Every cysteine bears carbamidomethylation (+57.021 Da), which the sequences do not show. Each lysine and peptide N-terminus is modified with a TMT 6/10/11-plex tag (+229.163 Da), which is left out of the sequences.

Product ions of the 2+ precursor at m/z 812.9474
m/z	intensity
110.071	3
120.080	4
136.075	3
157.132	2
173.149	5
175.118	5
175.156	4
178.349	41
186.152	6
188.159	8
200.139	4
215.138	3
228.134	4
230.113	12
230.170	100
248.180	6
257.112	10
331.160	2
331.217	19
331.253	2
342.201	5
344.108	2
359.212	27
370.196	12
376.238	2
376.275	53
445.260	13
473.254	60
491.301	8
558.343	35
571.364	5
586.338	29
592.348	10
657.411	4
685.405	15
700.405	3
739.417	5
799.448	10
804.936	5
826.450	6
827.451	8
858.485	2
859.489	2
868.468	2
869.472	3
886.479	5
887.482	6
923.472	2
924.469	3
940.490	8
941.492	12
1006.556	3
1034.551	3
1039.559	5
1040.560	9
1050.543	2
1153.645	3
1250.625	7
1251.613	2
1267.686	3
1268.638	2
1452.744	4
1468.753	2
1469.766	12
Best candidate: ENIVNSFTDK - 99%
Modified residues: only the fixed ones; Intensity explained: 65%; Backbone bonds with an ion: 9 of 9; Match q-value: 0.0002; Protein's organism: Homo sapiens; Observed mass: 1623.880 Da; Residues whose order the peaks leave open: none
Explained peaks: y1 = 376.275 | y2 = 491.301 | y3 = 592.348 | y4 = 739.417 | y5 = 826.450 | y6 = 940.490 | y7 = 1039.559 | b1 = 359.212 | b2 = 473.254 | b3 = 586.338 | b4 = 685.405 | b5 = 799.448 | b6 = 886.479 | y6-NH3 = 923.472 | b6-H2O = 868.468 | a1 = 331.217 | a2 = 445.260 | a3 = 558.343 | a4 = 657.411 | a6 = 858.485 | internal NI-CO = 200.139 | internal NI = 228.134 | immonium F = 120.080 | cleaved tag = 230.170 | a6 iso1 = 859.489

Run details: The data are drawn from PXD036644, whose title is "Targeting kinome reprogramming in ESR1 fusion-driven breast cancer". The study's record names Homo sapiens and Mus musculus. Experimental condition: material: patient-derived xenograft tumor; clinical group: ER-positive breast cancer; fraction: 04. Proteins were subjected to digestion with trypsin. The fragmentation method was HCD, and the measurements were made on LTQ Orbitrap.